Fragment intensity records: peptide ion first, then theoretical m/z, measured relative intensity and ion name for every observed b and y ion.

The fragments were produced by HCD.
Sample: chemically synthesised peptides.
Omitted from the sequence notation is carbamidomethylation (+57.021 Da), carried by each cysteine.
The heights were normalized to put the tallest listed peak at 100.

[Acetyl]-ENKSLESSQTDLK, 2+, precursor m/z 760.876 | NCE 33
147.113 <82> "y1"
260.197 <86> "y2"
286.103 <13> "b2"
375.224 <26> "y3"
476.271 <21> "y4"
501.230 <33> "b4"
604.330 <16> "y5"
618.328 <15> "y11++"
691.362 <23> "y6"
743.357 <36> "b6"
778.394 <53> "y7"
907.437 <54> "y8"
1020.521 <46> "y9"
1107.553 <100> "y10"
1261.554 <14> "b11"

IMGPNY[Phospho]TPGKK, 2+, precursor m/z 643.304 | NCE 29
147.113 <4> "y1"
245.132 <10> "b2"
275.208 <1> "y2"
302.153 <5> "b3"
429.282 <13> "y4"
492.731 <37> "y8++"
521.242 <100> "y9++"
530.330 <6> "y5"
586.762 <40> "y10++"
773.359 <7> "y6"
857.326 <2> "b7"
887.402 <7> "y7"
984.455 <13> "y8"
1041.476 <55> "y9"
1172.517 <4> "y10"

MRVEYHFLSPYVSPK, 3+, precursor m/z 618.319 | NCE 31
147.113 <17> "y1"
244.166 <44> "y2"
288.149 <2> "b2"
331.198 <24> "y3"
345.695 <6> "y6++"
389.211 <2> "y7++"
408.695 <100> "b6++"
430.266 <4> "y4"
482.229 <54> "b7++"
516.260 <18> "b4"
538.771 <20> "b8++"
582.287 <28> "b9++"
587.816 <5> "y10++"
593.329 <3> "y5"
630.813 <6> "b10++"
669.348 <4> "y11++"
679.323 <35> "b5"
690.382 <33> "y6"
712.345 <15> "b11++"
761.879 <5> "b12++"
777.414 <37> "y7"
783.404 <2> "y13++"
805.395 <6> "b13++"
816.382 <30> "b6"
890.498 <26> "y8"
963.451 <3> "b7"
1037.567 <15> "y9"
1076.535 <4> "b8"
1163.567 <6> "b9"

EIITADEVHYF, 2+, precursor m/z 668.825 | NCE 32
166.086 <17> "y1"
243.134 <93> "b2"
329.150 <16> "y2"
356.218 <8> "b3"
457.266 <5> "b4"
466.208 <100> "y3"
565.277 <16> "y4"
694.320 <11> "y5"
809.346 <35> "y6"
880.384 <41> "y7"
981.431 <99> "y8"
1094.515 <42> "y9"

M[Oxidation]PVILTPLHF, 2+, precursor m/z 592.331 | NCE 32
166.086 <17> "y1"
245.095 <48> "b2"
303.145 <100> "y2"
344.164 <59> "b3"
416.229 <6> "y3"
457.248 <27> "b4"
509.791 <8> "b9++"
513.282 <78> "y4"
518.813 <12> "y9++"
570.332 <11> "b5"
614.330 <48> "y5"
671.380 <13> "b6"
727.414 <38> "y6"
840.498 <54> "y7"
881.516 <9> "b8"
939.566 <20> "y8"
1036.619 <10> "y9"

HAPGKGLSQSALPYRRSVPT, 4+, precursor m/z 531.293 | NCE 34
120.066 <2> "y1"
209.103 <100> "b2"
217.118 <18> "y2"
246.140 <2> "b5++"
274.651 <5> "b6++"
331.193 <6> "b7++"
363.178 <6> "b4"
482.254 <2> "b10++"
488.272 <6> "y8++"
491.272 <3> "b5"
517.773 <1> "b11++"
544.814 <2> "y9++"
548.294 <5> "b6"
574.315 <2> "b12++"
580.333 <10> "y10++"
587.332 <9> "y16+++"
606.339 <8> "y17+++"
623.849 <41> "y11++"
638.690 <80> "y18+++"
661.378 <1> "b7"
662.369 <15> "y19+++"
668.369 <1> "b19+++"
687.878 <30> "y12++"
731.394 <63> "y13++"
787.936 <10> "y14++"
816.447 <44> "y15++"
880.494 <5> "y16++"
909.005 <21> "y17++"

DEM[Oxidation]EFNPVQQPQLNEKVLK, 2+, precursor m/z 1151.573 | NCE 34
147.113 <10> "y1"
245.077 <16> "b2"
260.197 <16> "y2"
359.265 <11> "y3"
392.112 <64> "b3"
487.360 <17> "y4"
521.155 <72> "b4"
616.403 <10> "y5"
668.223 <21> "b5"
730.446 <19> "y6"
760.943 <13> "y13++"
782.266 <14> "b6"
817.965 <4> "y14++"
843.530 <11> "y7"
879.319 <4> "b7"
971.588 <5> "y8"
978.387 <8> "b8"
1068.641 <100> "y9"
1106.446 <3> "b9"
1196.700 <11> "y10"
1324.758 <9> "y11"
1423.827 <3> "y12"
1520.880 <19> "y13"

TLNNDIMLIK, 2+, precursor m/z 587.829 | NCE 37
147.113 <93> "y1"
215.139 <100> "b2"
260.197 <67> "y2"
329.182 <7> "b3"
373.281 <60> "y3"
504.321 <73> "y4"
617.405 <33> "y5"
732.432 <20> "y6"
846.475 <27> "y7"
960.518 <60> "y8"

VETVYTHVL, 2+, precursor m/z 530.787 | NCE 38
132.102 <9> "y1"
229.118 <100> "b2"
231.170 <7> "y2"
235.142 <3> "y4++"
330.166 <20> "b3"
368.229 <64> "y3"
465.240 <7> "b8++"
469.277 <32> "y4"
632.340 <32> "y5"
830.404 <5> "b7"
832.456 <15> "y7"
961.499 <5> "y8"

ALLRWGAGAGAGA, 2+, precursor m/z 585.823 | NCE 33
147.076 <100> "y2"
185.128 <23> "b2"
218.114 <19> "y3"
275.135 <16> "y4"
298.213 <3> "b3"
346.172 <3> "y5"
349.211 <1> "b6++"
384.729 <2> "b7++"
403.194 <6> "y6"
413.240 <15> "b8++"
448.759 <14> "b9++"
454.314 <25> "b4"
474.231 <2> "y7"
477.269 <35> "b10++"
512.788 <3> "b11++"
531.252 <1> "y8"
541.299 <7> "b12++"
640.393 <7> "b5"
697.414 <10> "b6"
717.331 <3> "y9"
768.452 <22> "b7"
825.473 <34> "b8"
873.433 <11> "y10"
896.510 <35> "b9"
953.532 <87> "b10"
986.517 <17> "y11"
1024.569 <34> "b11"
1081.590 <5> "b12"
1099.601 <1> "y12"

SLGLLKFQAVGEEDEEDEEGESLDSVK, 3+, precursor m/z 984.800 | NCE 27
147.113 <38> "y1"
201.123 <38> "b2"
258.145 <38> "b3"
333.213 <31> "y3"
371.229 <46> "b4"
448.240 <38> "y4"
484.313 <15> "b5"
561.324 <31> "y5"
648.356 <69> "y6"
759.476 <31> "b7"
777.399 <15> "y7"
834.420 <100> "y8"
887.535 <23> "b8"
958.572 <62> "b9"
963.463 <100> "y9"
997.913 <8> "y18++"
1057.641 <62> "b10"
1092.505 <38> "y10"
1207.532 <69> "y11"
1243.704 <23> "b12"
1291.585 <8> "y23++"
1336.575 <46> "y12"
1372.747 <15> "b13"
1376.638 <23> "y25++"
1465.618 <15> "y13"
1580.645 <23> "y14"